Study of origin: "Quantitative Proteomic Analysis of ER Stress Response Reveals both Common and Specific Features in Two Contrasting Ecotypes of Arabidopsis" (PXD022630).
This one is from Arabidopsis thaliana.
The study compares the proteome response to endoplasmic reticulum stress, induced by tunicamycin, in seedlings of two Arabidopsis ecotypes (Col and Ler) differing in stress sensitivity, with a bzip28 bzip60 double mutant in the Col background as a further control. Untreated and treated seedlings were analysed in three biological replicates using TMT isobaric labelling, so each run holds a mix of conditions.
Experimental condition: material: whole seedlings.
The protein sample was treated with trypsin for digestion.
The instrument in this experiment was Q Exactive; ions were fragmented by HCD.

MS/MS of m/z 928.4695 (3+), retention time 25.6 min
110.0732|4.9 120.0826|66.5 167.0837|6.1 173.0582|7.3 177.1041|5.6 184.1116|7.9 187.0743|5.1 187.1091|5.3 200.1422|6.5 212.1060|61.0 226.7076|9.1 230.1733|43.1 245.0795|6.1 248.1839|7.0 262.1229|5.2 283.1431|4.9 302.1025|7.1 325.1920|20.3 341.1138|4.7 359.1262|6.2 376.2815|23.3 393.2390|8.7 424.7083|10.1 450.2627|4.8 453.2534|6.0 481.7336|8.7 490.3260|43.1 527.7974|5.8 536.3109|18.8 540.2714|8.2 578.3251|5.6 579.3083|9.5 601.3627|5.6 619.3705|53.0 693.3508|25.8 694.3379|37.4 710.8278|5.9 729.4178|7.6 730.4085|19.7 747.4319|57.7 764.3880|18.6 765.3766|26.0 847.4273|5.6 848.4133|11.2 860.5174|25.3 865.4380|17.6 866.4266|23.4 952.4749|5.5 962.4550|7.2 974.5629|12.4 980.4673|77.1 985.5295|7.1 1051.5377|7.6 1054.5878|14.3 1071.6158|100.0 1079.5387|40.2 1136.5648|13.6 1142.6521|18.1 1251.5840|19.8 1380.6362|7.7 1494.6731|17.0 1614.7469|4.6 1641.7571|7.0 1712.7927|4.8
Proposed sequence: [TMT6plex]-YGQDATN[Deamidated]VGDEGGFAPNIQENK[TMT6plex] [0.90]; or [TMT6plex]-YGQ[Deamidated]DATNVGDEGGFAPNIQENK[TMT6plex] [0.10]
Modified residues: a TMT 6/10/11-plex tag on the N-terminus, deamidation on N7 and a TMT 6/10/11-plex tag on K22
Molecular formula: C114[13C]8H185N29[15N]2O43
Matched intensity: 83%
Cleavages seen: 20 of 21
Precursor neutral mass: 2782.387 Da
Order not fixed by the main ion series: none
Fragment assignments under the best match: 120.0826 -> F immonium, 173.0582 -> int(GD), 184.1116 -> int(PN-CO), 187.0743 -> int(DA), 212.1060 -> int(PN), 230.1733 -> whole tag, 245.0795 -> int(DE), 262.1229 -> int(GGF), 283.1431 -> int(APN), 302.1025 -> int(GDE), 325.1920 -> int(PNI), 359.1262 -> int(GDEG), 376.2815 -> y1, 393.2390 -> b1, 450.2627 -> b2, 453.2534 -> int(PNIQ), 490.3260 -> y2, 527.7974 -> y7-NH3++, 536.3109 -> y7++, 578.3251 -> b3, 601.3627 -> y3-H2O, 619.3705 -> y3, 693.3508 -> b4, 729.4178 -> y4-H2O, 730.4085 -> y4-NH3, 747.4319 -> y4, 764.3880 -> b5, 847.4273 -> b6-H2O, 848.4133 -> b6-NH3, 860.5174 -> y5, 865.4380 -> b6, 952.4749 -> a7, 962.4550 -> b7-H2O, 974.5629 -> y6, 980.4673 -> b7, 1051.5377 -> a8, 1054.5878 -> y7-NH3, 1071.6158 -> y7, 1079.5387 -> b8, 1136.5648 -> b9, 1142.6521 -> y8, 1251.5840 -> b10, 1380.6362 -> b11, 1494.6731 -> b13, 1641.7571 -> b14, 1712.7927 -> b15